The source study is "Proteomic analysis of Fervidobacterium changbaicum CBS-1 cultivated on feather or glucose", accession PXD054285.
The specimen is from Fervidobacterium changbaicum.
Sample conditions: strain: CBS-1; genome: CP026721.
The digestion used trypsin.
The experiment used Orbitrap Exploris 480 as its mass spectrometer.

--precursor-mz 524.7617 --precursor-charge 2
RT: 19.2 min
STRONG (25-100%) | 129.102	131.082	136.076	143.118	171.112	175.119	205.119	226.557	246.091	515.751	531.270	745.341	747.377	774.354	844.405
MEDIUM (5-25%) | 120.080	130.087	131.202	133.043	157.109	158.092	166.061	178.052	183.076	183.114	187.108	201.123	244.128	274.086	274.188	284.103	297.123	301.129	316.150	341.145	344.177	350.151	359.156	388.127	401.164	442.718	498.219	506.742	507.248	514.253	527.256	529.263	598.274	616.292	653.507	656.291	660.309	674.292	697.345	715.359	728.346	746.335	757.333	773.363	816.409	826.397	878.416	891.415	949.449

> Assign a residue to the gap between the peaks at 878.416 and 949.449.
The match is alanine (A): gap 71.033, residue mass 71.037.

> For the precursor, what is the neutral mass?
In daltons, 1047.509, from (m/z − 1.00728) × 2.

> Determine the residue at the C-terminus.
It is serine (S).

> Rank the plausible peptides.
1) VADDKSVEVS (very strong, 99%)

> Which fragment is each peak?
| m/z | ion |
|---|---|
| 205.119 | y2 |
| 878.416 | y8 |
| 949.449 | y9 |
| 171.112 | b2 |
| 401.164 | b4 |
| 529.263 | b5 |
| 616.292 | b6 |
| 715.359 | b7 |
| 844.405 | b8 |
| 187.108 | y2-H2O |
| 316.150 | y3-H2O |
| 598.274 | b6-H2O |
| 697.345 | b7-H2O |
| 826.397 | b8-H2O |
| 143.118 | a2 |
| 816.409 | a8 |
| 515.751 | p-H2O(2+) |
| 359.156 | internal-DDK |

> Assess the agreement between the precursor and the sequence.
The m/z should be 524.7615 in theory, so the error is +0.4 ppm.

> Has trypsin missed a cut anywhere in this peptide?
Yes, 1; the enzyme did not cut after K5.

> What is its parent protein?
Pyruvate ferredoxin oxidoreductase (CBS1_03510, A0ABX5QR03), residues 234 to 243.

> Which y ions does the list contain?
y2, y8 and y9.